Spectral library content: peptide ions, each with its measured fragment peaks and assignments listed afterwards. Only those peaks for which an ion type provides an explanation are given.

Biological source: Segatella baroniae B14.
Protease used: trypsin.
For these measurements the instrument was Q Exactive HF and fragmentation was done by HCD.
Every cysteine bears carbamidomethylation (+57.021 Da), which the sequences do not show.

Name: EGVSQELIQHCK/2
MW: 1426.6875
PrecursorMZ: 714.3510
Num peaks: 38
101.071 96 imm Q
129.102 249 y1-H2O
130.086 106 y1-NH3
147.113 229 y1
169.061 205 b2-H2O
187.071 758 b2
198.088 128 int. SQ-H2O
216.098 312 int. SQ
268.129 237 b3-H2O
286.139 219 b3
298.098 165 int. HC
307.143 700 y2
345.139 208 int. SQE
355.161 302 b4-H2O
373.172 106 b4
444.203 999 y3
458.225 117 int. SQEL
483.222 142 b5-H2O
519.757 188 y8-NH3 2+
528.267 97 y8 2+
554.250 349 y4-H2O
555.236 431 y4-NH3
571.784 802 y9 2+
572.265 802 y4
612.263 451 b6-H2O
621.323 192 y10 2+
649.829 145 y11 2+
685.345 869 y5
705.344 620 precursor-H2O 2+
725.348 137 b7-H2O
743.354 96 b7
798.429 846 y6
909.458 197 y7-H2O
927.471 905 y7
1038.501 307 y8-NH3
1055.526 285 y8
1125.544 128 y9-NH3
1142.562 996 y9
Assignment confidence: 99%

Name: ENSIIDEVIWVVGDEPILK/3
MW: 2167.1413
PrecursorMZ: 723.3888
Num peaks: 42
159.092 577 imm W
183.150 102 int. PI-CO
211.144 82 int. PI
226.083 110 b2-H2O
227.103 49 int. EP
242.185 46 y2-H2O
244.092 58 b2
245.077 90 int. DE
258.160 90 int. WV-CO
260.198 123 y2
286.153 85 int. WV
300.172 45 int. IW
313.115 158 b3-H2O
324.229 72 int. PIL
331.126 68 b3
344.145 102 int. DEV
358.163 56 int. IDE
426.201 260 b4-H2O
457.226 108 int. IDEV
470.335 559 y4
539.281 93 b5-H2O
540.273 97 b5-NH3
557.291 83 b5
581.361 124 y5-H2O
599.376 222 y5
654.306 69 b6-H2O
672.318 62 b6
714.402 176 y6
771.425 999 y7
783.351 112 b7-H2O
784.338 67 b7-NH3
801.362 110 b7
870.493 976 y8
882.419 186 b8-H2O
883.403 185 b8-NH3
900.436 193 b8
969.562 423 y9
995.496 75 b9-H2O
996.493 102 b9-NH3
1013.508 143 b9
1155.634 265 y10
1199.589 70 b10
Assignment confidence: 99%

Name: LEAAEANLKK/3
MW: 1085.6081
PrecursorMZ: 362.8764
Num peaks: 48
84.045 94 imm E-H2O
84.081 130 imm K-NH3
86.097 999 imm L/I
87.056 21 imm N
102.055 240 imm E
115.087 255 int. AA-CO
129.102 227 y1-H2O
130.086 80 y1-NH3
143.082 187 int. AA
147.113 120 y1
173.092 206 int. EA-CO
183.076 67 int. EA-H2O
186.087 44 int. AN
200.139 19 int. NL-CO
201.087 209 int. EA
215.139 401 a2
228.134 14 int. NL
242.186 54 int. LK
243.134 158 b2
254.113 39 int. EAA-H2O
257.197 26 y2-H2O
272.124 63 int. EAA
275.208 121 y2
287.190 23 y5 2+
297.120 49 int. EAN-H2O
299.171 30 int. ANL
314.171 39 b3
315.130 64 int. EAN
342.705 122 y6-H2O 2+
351.711 40 y6 2+
356.230 11 int. NLK
357.211 12 a4
385.209 14 b4
386.166 22 int. AEAN
387.229 143 y7 2+
388.291 62 y3
422.748 74 y8 2+
428.211 27 int. EANL
478.264 82 y9-H2O 2+
485.308 28 y4-NH3
502.335 93 y4
556.350 29 y5-NH3
573.372 287 y5
684.405 74 y6-H2O
702.414 280 y6
755.440 13 y7-H2O
756.429 12 y7-NH3
773.451 167 y7
Assignment confidence: 99%

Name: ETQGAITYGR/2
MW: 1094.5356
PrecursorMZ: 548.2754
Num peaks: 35
84.045 268 imm E-H2O
86.097 284 imm L/I
101.071 402 imm Q
102.055 80 a1
129.066 60 int. GA
136.076 48 imm Y
158.093 43 y1-NH3
175.119 122 y1
186.087 77 int. QG
203.102 110 a2
212.103 95 int. TQ-H2O
213.087 177 b2-H2O
215.114 61 y2-NH3
215.139 32 int. IT
230.114 102 int. TQ
231.097 52 b2
232.141 182 y2
237.123 31 int. TY-CO
257.125 48 int. QGA
265.118 23 int. TY
341.146 259 b3-H2O
343.199 25 int. GAIT
378.177 76 y3-NH3
395.204 284 y3
398.167 558 b4-H2O
424.227 339 y8-H2O 2+
469.205 123 b5-H2O
479.225 51 y4-NH3
496.252 929 y4
609.336 681 y5
680.374 274 y6
737.395 999 y7
847.447 26 y8-H2O
848.428 148 y8-NH3
865.453 242 y8
Assignment confidence: 99%

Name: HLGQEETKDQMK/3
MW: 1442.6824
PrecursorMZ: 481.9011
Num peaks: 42
101.072 57 imm Q
102.055 237 imm E
104.054 65 imm M
110.072 999 imm H
129.103 558 y1-H2O
130.087 289 y1-NH3
147.113 281 y1
186.088 119 int. GQ
223.156 558 a2
244.093 103 int. DQ
251.150 575 b2
278.154 138 y2
290.161 101 b3-H2O
308.171 104 b3
375.695 143 y6 2+
388.202 118 y3-H2O
406.212 135 y3
431.209 68 y7-H2O 2+
436.231 308 b4
475.898 84 precursor-H2O 3+
476.232 86 precursor-H2O 3+ iso1
495.733 56 y8-H2O 2+
510.741 69 b9-H2O 2+
519.747 136 b9 2+
521.238 361 y4
537.280 54 a5
560.253 89 y9-NH3 2+
565.273 380 b5
575.265 64 b10-NH3 2+
583.776 71 b10 2+
588.770 63 y10-NH3 2+
597.277 288 y10 2+
649.335 238 y5
653.819 156 y11 2+
666.320 58 a6
677.294 54 b6-NH3
694.314 241 b6
750.381 327 y6
795.364 98 b7
861.410 68 y7-H2O
879.427 136 y7
1008.461 126 y8
Assignment confidence: 99%